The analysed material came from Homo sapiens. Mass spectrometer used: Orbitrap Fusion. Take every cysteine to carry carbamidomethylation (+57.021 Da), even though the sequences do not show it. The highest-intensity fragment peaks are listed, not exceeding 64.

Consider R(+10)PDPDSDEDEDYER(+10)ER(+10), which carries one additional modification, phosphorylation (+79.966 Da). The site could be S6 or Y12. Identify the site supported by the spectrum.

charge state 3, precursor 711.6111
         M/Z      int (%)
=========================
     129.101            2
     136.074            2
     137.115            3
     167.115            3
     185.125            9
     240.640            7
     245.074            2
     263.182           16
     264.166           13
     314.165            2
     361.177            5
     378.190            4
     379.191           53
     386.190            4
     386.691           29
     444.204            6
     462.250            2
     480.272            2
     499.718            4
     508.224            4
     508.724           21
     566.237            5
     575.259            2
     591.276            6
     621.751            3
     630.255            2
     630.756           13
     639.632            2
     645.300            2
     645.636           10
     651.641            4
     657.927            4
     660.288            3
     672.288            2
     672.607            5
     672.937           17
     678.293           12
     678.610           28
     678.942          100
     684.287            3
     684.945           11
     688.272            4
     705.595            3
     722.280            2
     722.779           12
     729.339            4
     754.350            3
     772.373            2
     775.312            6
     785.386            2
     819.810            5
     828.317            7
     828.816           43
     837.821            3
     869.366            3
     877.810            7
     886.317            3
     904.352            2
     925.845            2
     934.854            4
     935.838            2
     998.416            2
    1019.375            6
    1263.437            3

Ion evidence (y5²⁺ at 386.691, y7²⁺ at 508.724 and y9²⁺ at 630.756) fits S6, not Y12. Modified at S6: R(+10)PDPDS(ph)DEDEDYER(+10)ER(+10).

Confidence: 0.99
Fragment annotation:
- imm(Y), 136.074
- y1-H2O, 167.115
- y1, 185.125
- y3²⁺, 240.640
- internal-DE, 245.074
- b2, 264.166
- y2, 314.165
- b3-H2O, 361.177
- b3, 379.191
- y5²⁺, 386.691
- y6²⁺, 444.204
- y3, 480.272
- y7-H2O²⁺, 499.718
- y7²⁺, 508.724
- y8²⁺, 566.237
- y9-H2O²⁺, 621.751
- y9²⁺, 630.756
- b6-H3PO4, 660.288
- prec-H3PO4³⁺, 678.942
- y10²⁺, 688.272
- prec-H2O³⁺, 705.595
- y11-H3PO4²⁺, 722.779
- y5, 772.373
- b7-H3PO4, 775.312
- y13-H3PO4²⁺, 828.816
- y13²⁺, 877.810
- b8-H3PO4, 904.352
- b15-H3PO4²⁺, 925.845
- y15-H3PO4²⁺, 934.854
- b9-H3PO4, 1019.375
- b11-H3PO4, 1263.437